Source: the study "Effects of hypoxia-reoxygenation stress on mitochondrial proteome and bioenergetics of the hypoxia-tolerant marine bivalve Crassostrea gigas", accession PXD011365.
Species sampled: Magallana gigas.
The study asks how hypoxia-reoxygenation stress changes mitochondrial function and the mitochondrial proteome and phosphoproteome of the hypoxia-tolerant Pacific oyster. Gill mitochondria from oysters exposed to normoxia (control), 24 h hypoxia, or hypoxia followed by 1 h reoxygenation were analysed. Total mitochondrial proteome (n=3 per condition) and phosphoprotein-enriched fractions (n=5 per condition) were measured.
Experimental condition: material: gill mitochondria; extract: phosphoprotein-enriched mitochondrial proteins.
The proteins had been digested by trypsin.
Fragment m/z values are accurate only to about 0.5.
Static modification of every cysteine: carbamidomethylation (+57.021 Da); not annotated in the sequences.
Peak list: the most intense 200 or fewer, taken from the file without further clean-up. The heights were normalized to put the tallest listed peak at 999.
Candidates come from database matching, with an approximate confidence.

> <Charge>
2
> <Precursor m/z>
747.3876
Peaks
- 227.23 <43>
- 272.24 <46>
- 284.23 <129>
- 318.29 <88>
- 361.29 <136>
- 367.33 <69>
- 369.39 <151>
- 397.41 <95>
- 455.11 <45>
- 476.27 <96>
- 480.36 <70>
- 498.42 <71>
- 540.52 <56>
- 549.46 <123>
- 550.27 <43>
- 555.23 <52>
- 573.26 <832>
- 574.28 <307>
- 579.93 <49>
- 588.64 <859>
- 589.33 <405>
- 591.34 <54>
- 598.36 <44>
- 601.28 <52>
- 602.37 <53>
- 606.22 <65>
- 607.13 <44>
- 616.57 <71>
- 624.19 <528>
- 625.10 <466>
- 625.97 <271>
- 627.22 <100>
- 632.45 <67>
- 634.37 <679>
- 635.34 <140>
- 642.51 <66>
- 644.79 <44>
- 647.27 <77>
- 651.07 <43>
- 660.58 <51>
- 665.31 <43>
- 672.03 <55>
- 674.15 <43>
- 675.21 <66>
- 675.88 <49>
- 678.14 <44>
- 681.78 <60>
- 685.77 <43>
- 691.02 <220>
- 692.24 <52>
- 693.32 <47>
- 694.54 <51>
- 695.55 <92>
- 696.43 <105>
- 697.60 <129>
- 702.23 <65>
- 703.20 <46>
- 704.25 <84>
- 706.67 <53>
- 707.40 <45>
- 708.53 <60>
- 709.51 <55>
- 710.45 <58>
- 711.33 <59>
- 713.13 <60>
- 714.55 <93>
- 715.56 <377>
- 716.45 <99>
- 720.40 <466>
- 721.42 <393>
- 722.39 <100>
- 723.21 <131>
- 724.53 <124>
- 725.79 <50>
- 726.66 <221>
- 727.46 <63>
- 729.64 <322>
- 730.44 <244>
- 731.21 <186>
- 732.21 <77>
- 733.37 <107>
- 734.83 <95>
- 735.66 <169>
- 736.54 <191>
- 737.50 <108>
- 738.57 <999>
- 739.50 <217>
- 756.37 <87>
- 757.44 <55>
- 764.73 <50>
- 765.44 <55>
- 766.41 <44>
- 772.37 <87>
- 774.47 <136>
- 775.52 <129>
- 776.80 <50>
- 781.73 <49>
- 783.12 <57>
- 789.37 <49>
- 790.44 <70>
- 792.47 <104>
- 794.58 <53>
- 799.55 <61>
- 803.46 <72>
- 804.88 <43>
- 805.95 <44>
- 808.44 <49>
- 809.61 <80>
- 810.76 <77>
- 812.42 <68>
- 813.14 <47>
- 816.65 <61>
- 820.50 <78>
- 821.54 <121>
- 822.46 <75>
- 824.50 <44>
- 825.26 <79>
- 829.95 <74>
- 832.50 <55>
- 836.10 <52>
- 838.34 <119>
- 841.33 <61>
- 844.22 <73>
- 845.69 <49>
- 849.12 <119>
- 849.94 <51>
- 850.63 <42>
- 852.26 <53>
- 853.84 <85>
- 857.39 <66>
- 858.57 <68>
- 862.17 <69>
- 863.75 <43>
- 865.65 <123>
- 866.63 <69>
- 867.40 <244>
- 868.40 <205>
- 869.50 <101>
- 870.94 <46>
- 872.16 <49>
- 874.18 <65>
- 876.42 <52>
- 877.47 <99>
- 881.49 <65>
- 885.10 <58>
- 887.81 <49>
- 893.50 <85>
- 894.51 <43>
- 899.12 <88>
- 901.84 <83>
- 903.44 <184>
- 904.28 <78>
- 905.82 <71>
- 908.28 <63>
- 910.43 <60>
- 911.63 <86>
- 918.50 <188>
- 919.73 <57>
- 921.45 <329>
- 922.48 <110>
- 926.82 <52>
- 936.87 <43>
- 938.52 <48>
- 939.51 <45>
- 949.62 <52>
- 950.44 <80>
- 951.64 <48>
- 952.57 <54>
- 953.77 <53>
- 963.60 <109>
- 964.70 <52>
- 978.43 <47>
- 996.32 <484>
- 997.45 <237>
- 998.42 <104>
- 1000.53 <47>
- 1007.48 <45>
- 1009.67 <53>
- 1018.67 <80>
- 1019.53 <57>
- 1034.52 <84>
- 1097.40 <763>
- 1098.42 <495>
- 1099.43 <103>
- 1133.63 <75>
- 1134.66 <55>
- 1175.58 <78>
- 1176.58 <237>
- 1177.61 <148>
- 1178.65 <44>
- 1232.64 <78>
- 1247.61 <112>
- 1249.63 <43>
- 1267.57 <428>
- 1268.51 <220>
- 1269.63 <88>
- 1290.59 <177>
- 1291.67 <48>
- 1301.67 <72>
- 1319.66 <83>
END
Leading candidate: LIGLTEM(+15.99)FPDSVR
Probability: 99%
Lower-ranked matches: none found
Modifications: oxidation on M7
Formula: C66H108N16O21S
Share of listed intensity explained: 35%
Order not fixed by the main ion series: S11-V12
Labelled peaks: 361.29 [y3] | 476.27 [y4] | 573.26 [y5] | 720.40 [y6] | 867.40 [y7] | 996.32 [y8] | 1097.40 [y9] | 549.46 [y9²⁺] | 1267.57 [y11] | 634.37 [y11²⁺] | 691.02 [y12²⁺] | 227.23 [b2] | 284.23 [b3] | 774.47 [b7] | 921.45 [b8] | 1133.63 [b10] | 1319.66 [b12] | 555.23 [y5-H2O] | 978.43 [y8-H2O] | 480.36 [b5-H2O] | 756.37 [b7-H2O] | 903.44 [b8-H2O] | 1000.53 [b9-H2O] | 1301.67 [b12-H2O] | 893.50 [a8] | 738.57 [prec-H2O²⁺] | 574.28 [y5+i] | 757.44 [b7-H2O+i] | 904.28 [b8-H2O+i] | 922.48 [b8+i] | 997.45 [y8+i] | 1098.42 [y9+i] | 1134.66 [b10+i] | 1268.51 [y11+i]